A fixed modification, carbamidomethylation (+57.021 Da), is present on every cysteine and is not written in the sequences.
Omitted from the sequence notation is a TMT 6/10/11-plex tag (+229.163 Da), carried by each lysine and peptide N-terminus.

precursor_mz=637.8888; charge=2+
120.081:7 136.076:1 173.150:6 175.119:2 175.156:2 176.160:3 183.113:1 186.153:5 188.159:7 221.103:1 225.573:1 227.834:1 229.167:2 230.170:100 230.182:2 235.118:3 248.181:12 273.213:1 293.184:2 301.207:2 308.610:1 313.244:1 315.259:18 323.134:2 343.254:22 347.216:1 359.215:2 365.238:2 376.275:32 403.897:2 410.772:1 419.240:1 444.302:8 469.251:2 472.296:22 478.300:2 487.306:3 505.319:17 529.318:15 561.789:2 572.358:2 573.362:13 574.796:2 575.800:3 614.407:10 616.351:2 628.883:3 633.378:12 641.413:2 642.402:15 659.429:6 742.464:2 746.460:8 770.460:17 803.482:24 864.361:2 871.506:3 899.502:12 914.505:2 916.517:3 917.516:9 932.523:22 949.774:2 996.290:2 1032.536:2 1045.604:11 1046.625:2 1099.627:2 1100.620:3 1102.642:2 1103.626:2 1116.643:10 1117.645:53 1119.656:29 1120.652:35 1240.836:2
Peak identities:
y1 +K 376.275
y2 +E 505.319
y3 +Q 633.378
y4 +L 746.460
y5 +G 803.482
y6 +E 932.523
b1 +L 343.254
b2 +E 472.296
b3 +G 529.318
b4 +L 642.402
b5 +Q 770.460
b6 +E 899.502
y2-H2O 487.306
y3-NH3 616.351
y6-H2O 914.505
a1 315.259
a2 444.302
a4 614.407
a5 742.464
a6 871.506
p-H2O²⁺ 628.883
cleaved tag 230.170
ID: LEGLQEK
Confidence in the match: almost certain
PTMs: only the fixed ones | Molecular formula: C51[13C]8H101N11[15N]2O17 | Theoretical neutral mass: 1273.7647 Da | Precursor mass error: -1.3 ppm | Share of listed intensity explained: 57% | Bonds covered: 6 of 6 | Precursor neutral mass: 1273.763 Da

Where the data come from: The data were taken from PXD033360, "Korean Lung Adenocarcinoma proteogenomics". The sample was obtained from Homo sapiens. Sample details: material: lung tissue; clinical group: never-smoker lung adenocarcinoma without EGFR or ALK alteration; extract: tryptic peptides, high-pH reversed-phase fraction, global proteome; fraction: 18. The sample was digested using trypsin. Mass spectrometer: Q Exactive. Fragmentation method: HCD.